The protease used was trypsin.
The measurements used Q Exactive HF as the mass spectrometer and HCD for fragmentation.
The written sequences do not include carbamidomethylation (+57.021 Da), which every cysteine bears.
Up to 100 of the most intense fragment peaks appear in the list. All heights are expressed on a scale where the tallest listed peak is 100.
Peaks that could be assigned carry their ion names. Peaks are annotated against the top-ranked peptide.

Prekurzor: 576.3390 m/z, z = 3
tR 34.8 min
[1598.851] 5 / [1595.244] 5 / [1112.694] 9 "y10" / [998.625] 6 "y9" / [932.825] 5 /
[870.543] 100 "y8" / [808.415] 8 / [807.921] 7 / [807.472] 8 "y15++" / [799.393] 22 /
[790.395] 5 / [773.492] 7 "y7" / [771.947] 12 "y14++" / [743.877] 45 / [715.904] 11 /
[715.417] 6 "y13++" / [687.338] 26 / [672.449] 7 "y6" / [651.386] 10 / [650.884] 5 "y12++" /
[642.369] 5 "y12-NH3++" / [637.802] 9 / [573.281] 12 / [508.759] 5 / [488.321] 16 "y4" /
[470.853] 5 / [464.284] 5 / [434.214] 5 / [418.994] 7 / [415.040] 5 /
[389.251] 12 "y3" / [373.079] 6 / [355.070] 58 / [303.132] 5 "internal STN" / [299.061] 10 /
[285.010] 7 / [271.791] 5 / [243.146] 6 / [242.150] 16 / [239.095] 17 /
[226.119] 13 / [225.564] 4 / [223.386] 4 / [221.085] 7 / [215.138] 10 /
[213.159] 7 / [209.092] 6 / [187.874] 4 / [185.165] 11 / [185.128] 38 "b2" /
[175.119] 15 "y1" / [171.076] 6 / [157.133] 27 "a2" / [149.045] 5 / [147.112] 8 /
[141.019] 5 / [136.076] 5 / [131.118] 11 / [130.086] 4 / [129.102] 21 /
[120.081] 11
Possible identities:
#1 LALESTNKPTALVLTR (confidence 99%)
Modifications: none; Precursor error: -2.1 ppm; Cleavages seen: 12 of 15; Residues the ladder does not order: S5-T6, A11-L12, L14-T15